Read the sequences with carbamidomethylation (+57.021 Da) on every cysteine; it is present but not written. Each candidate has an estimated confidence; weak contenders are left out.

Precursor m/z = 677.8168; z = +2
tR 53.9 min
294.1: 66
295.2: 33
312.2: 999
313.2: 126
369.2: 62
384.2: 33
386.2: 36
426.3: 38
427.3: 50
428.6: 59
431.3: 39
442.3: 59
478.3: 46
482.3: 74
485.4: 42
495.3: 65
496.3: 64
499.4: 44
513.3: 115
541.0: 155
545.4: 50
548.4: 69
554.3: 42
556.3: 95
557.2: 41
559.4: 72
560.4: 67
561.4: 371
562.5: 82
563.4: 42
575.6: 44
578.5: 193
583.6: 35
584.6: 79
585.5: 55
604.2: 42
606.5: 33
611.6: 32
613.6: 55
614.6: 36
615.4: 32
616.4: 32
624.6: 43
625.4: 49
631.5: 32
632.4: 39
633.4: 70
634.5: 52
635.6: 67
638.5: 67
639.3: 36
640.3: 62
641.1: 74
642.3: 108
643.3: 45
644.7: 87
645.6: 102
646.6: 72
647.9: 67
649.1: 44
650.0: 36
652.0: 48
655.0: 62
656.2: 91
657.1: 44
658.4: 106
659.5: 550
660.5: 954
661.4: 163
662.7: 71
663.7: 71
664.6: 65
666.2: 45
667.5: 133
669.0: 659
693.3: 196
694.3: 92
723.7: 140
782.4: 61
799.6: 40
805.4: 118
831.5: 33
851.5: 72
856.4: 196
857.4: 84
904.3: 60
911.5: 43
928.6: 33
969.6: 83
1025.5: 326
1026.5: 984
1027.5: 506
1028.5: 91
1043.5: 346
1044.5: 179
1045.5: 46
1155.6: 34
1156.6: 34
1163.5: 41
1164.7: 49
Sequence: QAWLYHEDHR (confident)
Elemental formula: C61H83N19O17 | Mass error: -1.8 ppm | Explained intensity: 46% | Bonds covered: 7 of 9 | Source protein: Stabilin-1 (STAB1, Q9NY15) | Taxon: Homo sapiens | Observed mass: 1353.619 Da
Annotated peaks: 312.2 = y2; 1026.5 = b8-17; 669.0 = prec-18^2; 1027.5 = b8-17 M+1; 1043.5 = b8; 1025.5 = b8-18; 693.3 = y5; 856.4 = y6; 578.5 = y8^2; 1044.5 = b8 M+1; 556.3 = y4; 694.3 = y5 M+1; 857.4 = y6 M+1; 969.6 = y7; 482.3 = b4-17; 369.2 = b3-17; 782.4 = b6-17; 427.3 = y3; 499.4 = b4; 911.5 = b7-17; 1163.5 = b9-17; 557.2 = y4 M+1; 386.2 = b3; 1155.6 = y8

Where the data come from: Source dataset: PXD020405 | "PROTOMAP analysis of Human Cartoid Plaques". Derived from Homo sapiens. Conditions of this sample: material: carotid atherosclerotic plaque tissue; clinical group: carotid atherosclerosis; method: SDS-PAGE in-gel tryptic digest, label-free LC-MS/MS; fraction: gel band 1. Proteolytic enzyme: trypsin. Fragmented using CID. Fragments were measured at unit resolution, so match them within 0.5 m/z.